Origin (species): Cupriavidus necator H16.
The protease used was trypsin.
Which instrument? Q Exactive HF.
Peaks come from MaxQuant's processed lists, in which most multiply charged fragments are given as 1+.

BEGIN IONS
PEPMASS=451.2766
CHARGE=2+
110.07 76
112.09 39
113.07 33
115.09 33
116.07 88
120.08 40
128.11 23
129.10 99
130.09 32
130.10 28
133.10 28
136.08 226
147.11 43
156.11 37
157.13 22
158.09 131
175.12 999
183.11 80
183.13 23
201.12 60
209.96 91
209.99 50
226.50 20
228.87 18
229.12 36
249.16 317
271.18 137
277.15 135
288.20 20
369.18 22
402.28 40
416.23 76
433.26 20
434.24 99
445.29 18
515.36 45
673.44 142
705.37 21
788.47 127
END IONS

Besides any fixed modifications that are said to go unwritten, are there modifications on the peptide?
No, none to report.

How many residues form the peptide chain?
8 residues.

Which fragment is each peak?
112.09  immonium R-NH3
158.09  y1-NH3
175.12  y1
201.12  a2
229.12  b2
369.18  b4-H2O
402.28  y3
515.36  y4
673.44  y6
788.47  y7

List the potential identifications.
{"LDGTLVKR": "95%"}

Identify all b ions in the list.
b2.

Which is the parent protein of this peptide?
Uncharacterized protein (H16_A2511, Q0K8S2), residues 76 to 83; number of other genes with the same peptide: 1.

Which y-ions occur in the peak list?
y1, y3, y4, y6 and y7.